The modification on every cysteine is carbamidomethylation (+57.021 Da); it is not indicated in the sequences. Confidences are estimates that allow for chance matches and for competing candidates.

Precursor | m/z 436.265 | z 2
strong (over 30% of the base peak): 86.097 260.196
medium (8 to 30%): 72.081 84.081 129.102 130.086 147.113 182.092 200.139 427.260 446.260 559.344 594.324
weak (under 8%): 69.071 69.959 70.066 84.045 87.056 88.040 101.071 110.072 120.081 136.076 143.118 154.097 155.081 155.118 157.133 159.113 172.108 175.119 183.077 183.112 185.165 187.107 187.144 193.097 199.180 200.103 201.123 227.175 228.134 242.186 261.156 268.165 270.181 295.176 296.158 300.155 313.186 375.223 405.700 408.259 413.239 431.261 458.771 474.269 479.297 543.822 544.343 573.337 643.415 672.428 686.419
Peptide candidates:
1. QAILADLK 99%
Elemental formula: C39H70N10O12
Explained intensity: 65%
Bond coverage: 6 of 7
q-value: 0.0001
Precursor neutral mass: 870.515 Da
Order not shown by the fragments: Q1-A2
Annotated peaks: 86.097 imm. L/I, 260.196 y2, 147.113 y1, 129.102 y1-H2O, 559.344 y5, 594.324 b6-H2O, 446.260 y4, 182.092 b2-H2O, 84.081 imm. K-NH3, 130.086 y1-NH3, 427.260 precursor-H2O^2, 300.155 internal LAD, 295.176 b3-H2O, 172.108 a2, 375.223 y3, 200.103 b2, 88.040 imm. D, 101.071 a1, 672.428 y6, 84.045 imm. Q-NH3, 183.077 b2-NH3, 408.259 b4-H2O, 413.239 internal ILAD, 199.180 internal IL-CO, 242.186 y2-H2O, 313.186 b3, 296.158 b3-NH3, 227.175 internal IL, 479.297 b5-H2O

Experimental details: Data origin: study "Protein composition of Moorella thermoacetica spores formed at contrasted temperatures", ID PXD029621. The origin of the sample is Moorella thermoacetica ATCC 39073. Conditions of this sample: strain: ATCC 39073; material: spores; treatment: sporulation at 55 °C; medium: meat liver agar; extract: total spore protein extract. Digestion of the proteins employed trypsin. The instrument was Exactive Plus, and the fragmentation method was HCD.